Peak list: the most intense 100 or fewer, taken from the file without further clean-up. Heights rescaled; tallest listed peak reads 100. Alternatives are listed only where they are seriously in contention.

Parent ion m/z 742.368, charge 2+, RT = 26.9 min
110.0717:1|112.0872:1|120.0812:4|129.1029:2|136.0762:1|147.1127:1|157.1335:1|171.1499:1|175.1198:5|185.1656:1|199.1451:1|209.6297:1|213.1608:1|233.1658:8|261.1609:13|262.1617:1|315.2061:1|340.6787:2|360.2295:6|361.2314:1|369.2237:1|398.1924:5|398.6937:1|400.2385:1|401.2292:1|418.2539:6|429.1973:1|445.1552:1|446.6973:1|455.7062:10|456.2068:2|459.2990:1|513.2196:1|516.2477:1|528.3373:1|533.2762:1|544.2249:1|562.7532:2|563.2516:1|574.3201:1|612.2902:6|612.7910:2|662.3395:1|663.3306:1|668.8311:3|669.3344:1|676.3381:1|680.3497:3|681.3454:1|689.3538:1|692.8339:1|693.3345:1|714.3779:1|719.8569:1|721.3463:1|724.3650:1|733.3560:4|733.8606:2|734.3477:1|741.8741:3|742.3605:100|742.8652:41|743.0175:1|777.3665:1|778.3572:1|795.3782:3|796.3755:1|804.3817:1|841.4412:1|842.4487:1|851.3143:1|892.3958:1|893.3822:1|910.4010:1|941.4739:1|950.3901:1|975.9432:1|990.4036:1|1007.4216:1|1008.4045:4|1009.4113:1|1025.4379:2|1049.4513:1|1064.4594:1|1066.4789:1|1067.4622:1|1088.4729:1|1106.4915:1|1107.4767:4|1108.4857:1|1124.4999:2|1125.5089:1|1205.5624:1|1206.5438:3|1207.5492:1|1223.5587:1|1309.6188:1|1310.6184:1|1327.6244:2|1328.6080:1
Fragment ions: {"175.12": "y1", "418.25": "y3", "533.28": "y4", "680.35": "y5", "795.38": "y6", "398.19": "y6 2+", "910.40": "y7", "455.71": "y7 2+", "1025.44": "y8", "513.22": "y8 2+", "1124.50": "y9", "562.75": "y9 2+", "612.29": "y10 2+", "668.83": "y11 2+", "261.16": "b2", "360.23": "b3", "459.30": "b4", "574.32": "b5", "689.35": "b6", "804.38": "b7", "1066.48": "b9", "1309.62": "b11", "401.23": "y3-NH3", "662.34": "y5-H2O", "663.33": "y5-NH3", "777.37": "y6-H2O", "778.36": "y6-NH3", "892.40": "y7-H2O", "893.38": "y7-NH3", "446.70": "y7-H2O 2+", "1007.42": "y8-H2O", "1008.40": "y8-NH3", "1106.49": "y9-H2O", "1107.48": "y9-NH3", "1205.56": "y10-H2O", "1206.54": "y10-NH3", "233.17": "a2", "733.36": "parent-H2O 2+", "742.36": "parent 2+", "171.15": "internal-VV-CO", "185.17": "internal-LV-CO", "199.15": "internal-VV", "213.16": "internal-LV", "429.20": "internal-VVDD", "445.16": "internal-VDDD", "112.09": "immonium R-NH3", "120.08": "immonium F", "262.16": "b2 M+1", "361.23": "b3 M+1", "398.69": "y6 2+ M+1", "456.21": "y7 2+ M+1", "563.25": "y9 2+ M+1", "612.79": "y10 2+ M+1", "669.33": "y11 2+ M+1", "733.86": "parent-H2O 2+ M+1", "742.87": "parent 2+ M+1", "796.38": "y6 M+1", "1009.41": "y8-NH3 M+1", "1108.49": "y9-NH3 M+1", "1125.51": "y9 M+1", "1207.55": "y10-NH3 M+1", "1310.62": "b11 M+1"}
Proposed peptides:
#1 FLVVDDDFDSRR	high, 99%
Calculated monoisotopic mass: 1482.7103 Da
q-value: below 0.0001
Order taken from the database: S10-R11

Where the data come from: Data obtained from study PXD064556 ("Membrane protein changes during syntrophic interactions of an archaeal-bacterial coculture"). The study's record names Nitratidesulfovibrio vulgaris str. Hildenborough and Methanococcus maripaludis S2. Experimental condition: material: whole cells; medium: CCMA medium, anaerobic, 37 °C; time: stationary phase. Protease for the digest: trypsin. The instrument was Orbitrap Exploris 480, and the fragmentation method was HCD.